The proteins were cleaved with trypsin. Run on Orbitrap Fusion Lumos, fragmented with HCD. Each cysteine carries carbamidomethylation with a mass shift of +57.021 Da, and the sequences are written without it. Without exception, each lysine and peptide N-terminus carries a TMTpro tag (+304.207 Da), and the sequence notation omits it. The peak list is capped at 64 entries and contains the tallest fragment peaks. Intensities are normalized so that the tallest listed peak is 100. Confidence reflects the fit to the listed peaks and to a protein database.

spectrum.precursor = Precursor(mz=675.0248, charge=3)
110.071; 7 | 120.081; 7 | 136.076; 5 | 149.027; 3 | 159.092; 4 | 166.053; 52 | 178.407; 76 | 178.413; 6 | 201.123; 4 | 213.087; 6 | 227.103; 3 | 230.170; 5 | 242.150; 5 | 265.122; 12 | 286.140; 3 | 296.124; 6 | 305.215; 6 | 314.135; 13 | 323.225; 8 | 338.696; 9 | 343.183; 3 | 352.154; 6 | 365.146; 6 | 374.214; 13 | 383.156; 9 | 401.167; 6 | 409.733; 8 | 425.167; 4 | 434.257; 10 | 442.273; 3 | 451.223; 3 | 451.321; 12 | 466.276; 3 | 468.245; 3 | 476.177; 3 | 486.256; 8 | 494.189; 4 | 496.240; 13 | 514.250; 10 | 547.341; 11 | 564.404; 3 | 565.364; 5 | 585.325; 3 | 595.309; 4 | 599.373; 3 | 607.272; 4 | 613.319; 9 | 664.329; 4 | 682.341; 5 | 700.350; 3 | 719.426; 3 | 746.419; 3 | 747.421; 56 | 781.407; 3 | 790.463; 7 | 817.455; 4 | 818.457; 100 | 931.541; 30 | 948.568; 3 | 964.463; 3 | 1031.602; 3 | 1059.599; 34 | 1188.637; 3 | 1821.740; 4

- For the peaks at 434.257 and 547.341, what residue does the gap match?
  Between the peaks lies a gap of 113.084, matching leucine or isoleucine (L/I), for which the residue mass is 113.084.

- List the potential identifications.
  {"ELEAAIQPDTSLVSVM[+15.9949]": 0.99}

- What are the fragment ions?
  y1+ 166.053 | y2+ 265.122 | y3+ 352.154 | y4+ 451.223 | y9+ 964.463 | b1+ 434.257 | b2+ 547.341 | b4+ 747.421 | b5+ 818.457 | b6+ 931.541 | b7+ 1059.599 | y2-CH4SO+ 201.123 | a4+ 719.426 | a5+ 790.463 | a7+ 1031.602 | internal PD 213.087 | internal IQ 242.150 | internal PDT-H2O 296.124 | internal PDT 314.135 | internal PDTS 401.167 | internal PDTSL 514.250 | internal PDTSLV 613.319 | cleaved tag 305.215